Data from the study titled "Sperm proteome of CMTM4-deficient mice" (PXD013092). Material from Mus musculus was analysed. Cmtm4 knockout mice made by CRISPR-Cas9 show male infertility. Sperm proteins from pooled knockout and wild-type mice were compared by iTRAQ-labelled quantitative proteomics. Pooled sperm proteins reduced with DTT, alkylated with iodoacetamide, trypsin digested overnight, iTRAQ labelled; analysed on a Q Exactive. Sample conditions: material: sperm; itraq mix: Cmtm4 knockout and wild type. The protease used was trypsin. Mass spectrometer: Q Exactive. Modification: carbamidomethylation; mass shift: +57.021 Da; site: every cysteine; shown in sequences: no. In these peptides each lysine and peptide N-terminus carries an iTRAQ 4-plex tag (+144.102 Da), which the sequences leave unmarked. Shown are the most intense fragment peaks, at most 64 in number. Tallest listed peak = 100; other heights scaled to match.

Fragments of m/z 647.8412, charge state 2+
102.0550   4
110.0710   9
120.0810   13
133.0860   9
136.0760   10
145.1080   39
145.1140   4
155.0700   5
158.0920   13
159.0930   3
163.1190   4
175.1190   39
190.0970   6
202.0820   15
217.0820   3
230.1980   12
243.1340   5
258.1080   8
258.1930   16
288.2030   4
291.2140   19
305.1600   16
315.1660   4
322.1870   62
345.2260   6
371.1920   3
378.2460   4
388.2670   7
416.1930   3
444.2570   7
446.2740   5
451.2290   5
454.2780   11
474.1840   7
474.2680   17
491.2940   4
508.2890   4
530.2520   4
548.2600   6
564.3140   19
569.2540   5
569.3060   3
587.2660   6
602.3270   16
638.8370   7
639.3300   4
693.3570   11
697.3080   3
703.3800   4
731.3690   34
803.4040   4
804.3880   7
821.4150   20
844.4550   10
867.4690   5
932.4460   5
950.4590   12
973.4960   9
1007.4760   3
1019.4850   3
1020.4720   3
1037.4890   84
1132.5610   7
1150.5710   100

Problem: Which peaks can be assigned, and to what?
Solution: 175.1190 = y1 +R, 322.1870 = y2 +F, 451.2290 = y3 +E, 564.3140 = y4 +L, 693.3570 = y5 +E, 821.4150 = y6 +Q, 950.4590 = y7 +E, 1037.4890 = y8 +S, 258.1930 = b1 +L, 345.2260 = b2 +S, 474.2680 = b3 +E, 602.3270 = b4 +Q, 731.3690 = b5 +E, 844.4550 = b6 +L, 973.4960 = b7 +E, 158.0920 = y1-NH3, 305.1600 = y2-NH3, 803.4040 = y6-H2O, 804.3880 = y6-NH3, 932.4460 = y7-H2O, 1019.4850 = y8-H2O, 1020.4720 = y8-NH3, 230.1980 = a1, 446.2740 = a3, 638.8370 = prec-H2O++, 639.3300 = prec-NH3++, 217.0820 = int(SE), 243.1340 = int(EL), 258.1080 = int(EQ), 371.1920 = int(QEL), 474.1840 = int(SEQE), 102.0550 = immonium E, 120.0810 = immonium F, 145.1080 = whole tag

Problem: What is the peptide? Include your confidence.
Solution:
  LSEQELEFR [99%]

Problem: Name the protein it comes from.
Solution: MICOS complex subunit Mic60 (Immt, Q8CAQ8), residues 516 to 524.

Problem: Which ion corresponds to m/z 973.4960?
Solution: m/z 973.4960 is identified as b7, representing the first 7 residues (LSEQELE), charge 1+.

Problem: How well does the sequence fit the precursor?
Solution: The m/z should be 647.8416 in theory, so the error is -0.6 ppm.